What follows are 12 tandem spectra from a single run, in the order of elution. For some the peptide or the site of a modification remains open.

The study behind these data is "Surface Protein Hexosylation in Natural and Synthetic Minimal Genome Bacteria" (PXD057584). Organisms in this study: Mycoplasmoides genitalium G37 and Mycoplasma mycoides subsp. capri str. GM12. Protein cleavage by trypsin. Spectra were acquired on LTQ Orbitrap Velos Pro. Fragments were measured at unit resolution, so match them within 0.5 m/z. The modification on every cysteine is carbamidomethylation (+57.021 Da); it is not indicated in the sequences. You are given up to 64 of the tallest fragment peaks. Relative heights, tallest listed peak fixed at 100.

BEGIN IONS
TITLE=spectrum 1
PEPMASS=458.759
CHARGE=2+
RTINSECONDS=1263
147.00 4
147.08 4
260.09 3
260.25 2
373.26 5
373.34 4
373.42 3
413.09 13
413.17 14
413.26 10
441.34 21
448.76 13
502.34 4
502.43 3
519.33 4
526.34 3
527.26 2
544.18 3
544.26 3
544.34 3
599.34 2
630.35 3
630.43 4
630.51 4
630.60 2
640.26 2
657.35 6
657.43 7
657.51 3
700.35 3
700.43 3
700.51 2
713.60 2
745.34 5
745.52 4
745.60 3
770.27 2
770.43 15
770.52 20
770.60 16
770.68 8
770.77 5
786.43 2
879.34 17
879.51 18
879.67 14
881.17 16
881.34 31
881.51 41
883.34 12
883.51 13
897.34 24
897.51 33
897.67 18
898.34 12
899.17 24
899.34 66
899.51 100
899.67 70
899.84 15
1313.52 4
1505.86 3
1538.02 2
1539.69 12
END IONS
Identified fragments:
  147.08 y1 +K
  260.09 y2 +L
  373.34 y3 +I
  502.34 y4 +E
  630.51 y5 +K
  745.34 y6 +D
  544.26 b5
  657.43 b6 +I
  770.52 b7 +L
  526.34 b5-H2O
  640.26 b6-NH3
Candidate sequences:
1) NGDKEILK | 90%
Modified residues: none
Chemical formula: C39H69N11O14
From protein: Uncharacterized protein (TS59_1040, A0AAE2JTM9)
Measured neutral mass: 915.503 Da
Order not fixed by the main ion series: N1-G2

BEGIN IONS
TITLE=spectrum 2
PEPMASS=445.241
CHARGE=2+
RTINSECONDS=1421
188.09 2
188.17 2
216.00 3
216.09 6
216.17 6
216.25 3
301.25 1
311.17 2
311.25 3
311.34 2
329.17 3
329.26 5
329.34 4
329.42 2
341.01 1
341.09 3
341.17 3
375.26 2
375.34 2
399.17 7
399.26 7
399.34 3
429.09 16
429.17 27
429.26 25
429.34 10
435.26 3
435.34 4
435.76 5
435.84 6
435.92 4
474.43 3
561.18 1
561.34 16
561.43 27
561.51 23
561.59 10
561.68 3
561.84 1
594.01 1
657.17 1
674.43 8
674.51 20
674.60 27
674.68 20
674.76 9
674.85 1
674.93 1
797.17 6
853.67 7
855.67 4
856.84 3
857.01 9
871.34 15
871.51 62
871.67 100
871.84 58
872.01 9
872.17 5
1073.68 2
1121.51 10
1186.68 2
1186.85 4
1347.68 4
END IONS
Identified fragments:
  375.34 y3 +NNK
  474.43 y4 +V
  561.43 y5 +S
  674.60 y6 +I
  216.17 b2 +NT
  329.26 b3 +I
  311.25 b3-H2O
  399.26 b4-NH3
Candidate sequences:
1) NTISVNNK | 65%
2) something else | 35%
Measured neutral mass: 888.467 Da

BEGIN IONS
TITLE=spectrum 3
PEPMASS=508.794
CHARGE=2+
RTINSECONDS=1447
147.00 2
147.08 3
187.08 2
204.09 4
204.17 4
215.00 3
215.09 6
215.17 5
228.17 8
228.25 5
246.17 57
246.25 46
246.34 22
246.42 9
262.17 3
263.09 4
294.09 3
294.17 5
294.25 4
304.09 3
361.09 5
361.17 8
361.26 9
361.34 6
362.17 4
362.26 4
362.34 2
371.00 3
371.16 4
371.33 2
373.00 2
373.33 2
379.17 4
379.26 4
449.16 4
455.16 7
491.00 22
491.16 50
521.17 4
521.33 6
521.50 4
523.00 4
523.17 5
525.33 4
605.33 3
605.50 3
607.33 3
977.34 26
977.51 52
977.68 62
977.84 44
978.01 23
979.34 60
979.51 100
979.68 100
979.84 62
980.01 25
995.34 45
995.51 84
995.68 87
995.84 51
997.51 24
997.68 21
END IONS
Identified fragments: -
Candidate sequences: not identified
Measured neutral mass: 1015.573 Da

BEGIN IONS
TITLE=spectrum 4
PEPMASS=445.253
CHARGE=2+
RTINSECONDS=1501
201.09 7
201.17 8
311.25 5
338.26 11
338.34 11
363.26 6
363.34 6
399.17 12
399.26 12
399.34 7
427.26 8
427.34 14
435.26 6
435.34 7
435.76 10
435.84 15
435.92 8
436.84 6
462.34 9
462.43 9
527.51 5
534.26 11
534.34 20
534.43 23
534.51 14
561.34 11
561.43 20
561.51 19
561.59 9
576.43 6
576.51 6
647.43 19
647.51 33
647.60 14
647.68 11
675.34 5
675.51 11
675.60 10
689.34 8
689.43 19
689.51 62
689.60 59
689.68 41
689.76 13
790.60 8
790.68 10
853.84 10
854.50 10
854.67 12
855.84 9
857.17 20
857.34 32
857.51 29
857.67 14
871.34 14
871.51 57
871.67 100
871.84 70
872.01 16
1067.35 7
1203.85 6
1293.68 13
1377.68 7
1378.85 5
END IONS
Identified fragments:
  363.34 y3 +TDK
  462.43 y4 +V
  561.43 y5 +V
  689.51 y6 +Q
  790.68 y7 +T
  201.17 b2 +VT
  527.51 b5 +QVV
  311.25 b3-H2O
Candidate sequences:
1) VTQVVTDK | 85%
2) something else | 15%
Modified residues: none
Chemical formula: C38H68N10O14
From protein: NADH oxidase (TS59_0297, A0AAE2EHJ7)
Measured neutral mass: 888.491 Da
Order not fixed by the main ion series: T6-K8

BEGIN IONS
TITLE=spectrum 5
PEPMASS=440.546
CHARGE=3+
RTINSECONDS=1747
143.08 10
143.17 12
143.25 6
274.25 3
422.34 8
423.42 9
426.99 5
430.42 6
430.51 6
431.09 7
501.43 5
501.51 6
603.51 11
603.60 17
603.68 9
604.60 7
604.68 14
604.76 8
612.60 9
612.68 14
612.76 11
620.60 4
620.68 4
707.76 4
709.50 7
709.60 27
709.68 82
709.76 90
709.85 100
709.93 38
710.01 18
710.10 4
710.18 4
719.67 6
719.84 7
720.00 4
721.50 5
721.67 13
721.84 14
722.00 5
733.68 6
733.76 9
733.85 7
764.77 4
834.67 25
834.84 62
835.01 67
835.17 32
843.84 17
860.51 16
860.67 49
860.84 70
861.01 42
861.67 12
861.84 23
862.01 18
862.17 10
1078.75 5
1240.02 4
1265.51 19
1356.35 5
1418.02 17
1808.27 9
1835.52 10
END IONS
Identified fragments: -
Candidate sequences: unassigned
Measured neutral mass: 1318.616 Da

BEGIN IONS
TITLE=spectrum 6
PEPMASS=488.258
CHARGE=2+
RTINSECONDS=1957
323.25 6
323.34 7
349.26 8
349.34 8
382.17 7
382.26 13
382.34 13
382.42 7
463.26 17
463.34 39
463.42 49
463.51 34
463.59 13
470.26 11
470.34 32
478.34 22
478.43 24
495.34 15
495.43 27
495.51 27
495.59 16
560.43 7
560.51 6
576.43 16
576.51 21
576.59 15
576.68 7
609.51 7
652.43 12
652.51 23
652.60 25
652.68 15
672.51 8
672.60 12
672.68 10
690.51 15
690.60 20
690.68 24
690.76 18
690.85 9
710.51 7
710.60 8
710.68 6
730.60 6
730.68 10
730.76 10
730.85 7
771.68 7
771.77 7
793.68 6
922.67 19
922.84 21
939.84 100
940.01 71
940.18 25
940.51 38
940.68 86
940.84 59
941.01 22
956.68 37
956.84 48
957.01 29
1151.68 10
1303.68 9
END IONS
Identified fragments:
  349.34 y3 +TTK
  463.42 y4 +N
  576.51 y5 +L
  690.68 y6 +N
  672.60 y6-H2O
  771.77 y7-H2O
  382.34 b4-H2O
  495.51 b5-H2O
  609.51 b6-H2O
  710.60 b7-H2O
Candidate sequences:
1) EGVNLNTTK | 85%
2) something else | 15%
Modified residues: none
Chemical formula: C40H70N12O16
From protein: ABC transporter family protein (TS59_0209, A0AAE2JT70)
Measured neutral mass: 974.501 Da
Order not fixed by the main ion series: E1-V3, T7-K9

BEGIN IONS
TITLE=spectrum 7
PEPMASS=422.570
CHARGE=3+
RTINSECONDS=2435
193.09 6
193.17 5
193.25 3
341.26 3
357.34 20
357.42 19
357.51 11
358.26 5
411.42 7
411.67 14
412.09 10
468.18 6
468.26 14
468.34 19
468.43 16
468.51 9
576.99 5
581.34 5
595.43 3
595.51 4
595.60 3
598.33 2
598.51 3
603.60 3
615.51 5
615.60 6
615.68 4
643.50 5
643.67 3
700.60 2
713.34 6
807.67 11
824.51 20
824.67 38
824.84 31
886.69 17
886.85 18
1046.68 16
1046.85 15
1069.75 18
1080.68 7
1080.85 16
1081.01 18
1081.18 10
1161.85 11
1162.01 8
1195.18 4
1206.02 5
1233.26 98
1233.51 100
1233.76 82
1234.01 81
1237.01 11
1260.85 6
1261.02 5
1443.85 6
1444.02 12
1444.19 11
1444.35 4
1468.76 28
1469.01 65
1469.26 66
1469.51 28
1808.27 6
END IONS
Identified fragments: -
Candidate sequences: unidentified
Measured neutral mass: 1264.688 Da

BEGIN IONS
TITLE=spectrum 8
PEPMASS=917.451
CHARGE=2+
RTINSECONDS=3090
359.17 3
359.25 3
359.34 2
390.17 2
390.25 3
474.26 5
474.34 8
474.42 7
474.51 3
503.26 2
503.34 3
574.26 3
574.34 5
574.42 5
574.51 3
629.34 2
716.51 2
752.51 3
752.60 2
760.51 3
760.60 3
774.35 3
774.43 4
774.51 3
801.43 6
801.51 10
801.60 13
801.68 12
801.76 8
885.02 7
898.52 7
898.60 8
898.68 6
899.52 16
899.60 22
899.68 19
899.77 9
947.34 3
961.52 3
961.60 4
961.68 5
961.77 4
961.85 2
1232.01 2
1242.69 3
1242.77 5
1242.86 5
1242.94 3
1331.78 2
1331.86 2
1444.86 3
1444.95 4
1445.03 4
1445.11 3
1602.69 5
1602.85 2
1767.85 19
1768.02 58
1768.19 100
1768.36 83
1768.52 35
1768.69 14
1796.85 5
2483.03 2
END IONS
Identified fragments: -
Candidate sequences: unassigned
Measured neutral mass: 1832.887 Da

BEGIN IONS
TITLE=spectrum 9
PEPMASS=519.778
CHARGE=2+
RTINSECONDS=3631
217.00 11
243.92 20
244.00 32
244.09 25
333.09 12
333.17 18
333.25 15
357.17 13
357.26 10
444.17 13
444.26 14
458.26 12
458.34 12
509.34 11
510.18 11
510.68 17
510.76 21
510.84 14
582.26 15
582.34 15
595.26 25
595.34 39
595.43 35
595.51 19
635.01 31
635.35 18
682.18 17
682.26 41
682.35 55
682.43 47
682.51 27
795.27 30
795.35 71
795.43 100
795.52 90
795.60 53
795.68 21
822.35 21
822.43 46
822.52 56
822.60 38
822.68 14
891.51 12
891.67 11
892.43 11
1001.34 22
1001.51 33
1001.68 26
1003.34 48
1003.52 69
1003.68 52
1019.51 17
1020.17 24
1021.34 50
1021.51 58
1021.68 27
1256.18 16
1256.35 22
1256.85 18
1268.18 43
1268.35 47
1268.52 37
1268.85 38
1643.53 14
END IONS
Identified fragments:
  595.34 y5
  682.35 y6 +S
  795.43 y7 +I
  244.00 b2 +DK
  357.17 b3 +I
  444.26 b4 +S
  510.76 precursor-H2O^2
Candidate sequences:
1) DKISSDFVK | 55%
2) something else | 45%
Measured neutral mass: 1037.541 Da

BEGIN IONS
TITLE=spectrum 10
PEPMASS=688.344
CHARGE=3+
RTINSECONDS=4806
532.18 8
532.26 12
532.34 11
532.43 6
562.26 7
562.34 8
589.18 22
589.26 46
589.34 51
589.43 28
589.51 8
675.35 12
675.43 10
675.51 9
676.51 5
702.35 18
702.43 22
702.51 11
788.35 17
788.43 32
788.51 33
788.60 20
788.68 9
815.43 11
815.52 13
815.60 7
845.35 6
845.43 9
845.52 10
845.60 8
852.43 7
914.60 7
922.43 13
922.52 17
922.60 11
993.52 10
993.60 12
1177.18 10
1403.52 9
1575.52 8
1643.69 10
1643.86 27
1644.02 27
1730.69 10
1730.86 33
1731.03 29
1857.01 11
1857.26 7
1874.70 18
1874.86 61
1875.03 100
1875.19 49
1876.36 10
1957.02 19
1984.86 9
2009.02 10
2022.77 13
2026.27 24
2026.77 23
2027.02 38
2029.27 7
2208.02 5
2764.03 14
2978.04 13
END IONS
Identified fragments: -
Candidate sequences: unassigned
Measured neutral mass: 2062.010 Da

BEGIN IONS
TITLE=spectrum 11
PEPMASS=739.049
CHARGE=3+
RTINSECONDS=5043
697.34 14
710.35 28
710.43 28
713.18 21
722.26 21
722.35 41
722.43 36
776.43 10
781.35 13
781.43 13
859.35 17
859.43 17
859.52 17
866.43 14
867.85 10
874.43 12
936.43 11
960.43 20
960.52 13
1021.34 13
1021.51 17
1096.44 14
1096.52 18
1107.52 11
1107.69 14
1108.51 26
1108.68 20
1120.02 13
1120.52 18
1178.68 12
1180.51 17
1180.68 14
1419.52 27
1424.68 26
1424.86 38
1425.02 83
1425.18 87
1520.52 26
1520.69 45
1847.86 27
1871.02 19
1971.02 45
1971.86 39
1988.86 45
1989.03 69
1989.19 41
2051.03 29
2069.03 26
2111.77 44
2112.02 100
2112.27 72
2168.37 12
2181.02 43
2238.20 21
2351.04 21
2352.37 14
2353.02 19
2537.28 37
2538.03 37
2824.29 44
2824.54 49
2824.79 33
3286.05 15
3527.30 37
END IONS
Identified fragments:
  859.43 y6
  960.43 y7 +T
  1107.69 y8 +F
  1520.69 y12
  1021.51 b9
  1108.51 b10 +S
  2069.03 b17
  776.43 b7-H2O
  2051.03 b17-H2O
Candidate sequences:
1) NILKEPVNISFTYEQEYK | 75%
2) something else | 25%
Measured neutral mass: 2214.125 Da

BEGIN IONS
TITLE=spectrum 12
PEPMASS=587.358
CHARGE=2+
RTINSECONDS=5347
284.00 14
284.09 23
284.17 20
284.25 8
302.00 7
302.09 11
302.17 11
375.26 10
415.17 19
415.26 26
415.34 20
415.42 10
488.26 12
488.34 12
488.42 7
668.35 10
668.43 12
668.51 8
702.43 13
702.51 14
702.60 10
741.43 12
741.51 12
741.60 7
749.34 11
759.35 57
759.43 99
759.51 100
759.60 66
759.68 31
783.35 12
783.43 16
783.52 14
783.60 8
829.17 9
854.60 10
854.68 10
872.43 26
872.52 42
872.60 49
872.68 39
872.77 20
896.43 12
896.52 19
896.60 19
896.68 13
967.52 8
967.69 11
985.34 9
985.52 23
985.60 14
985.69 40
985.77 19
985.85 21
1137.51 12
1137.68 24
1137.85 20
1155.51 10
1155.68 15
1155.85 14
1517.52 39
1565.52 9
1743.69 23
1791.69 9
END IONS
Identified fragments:
  759.51 y6
  872.60 y7 +I
  985.69 y8 +L
  302.09 b3 +STL
  415.26 b4 +I
  741.51 y6-H2O
  854.60 y7-H2O
  967.69 y8-H2O
  284.09 b3-H2O
  896.60 b8-H2O
Candidate sequences:
1) STLIEELKIK | 70%
2) something else | 30%
Measured neutral mass: 1172.701 Da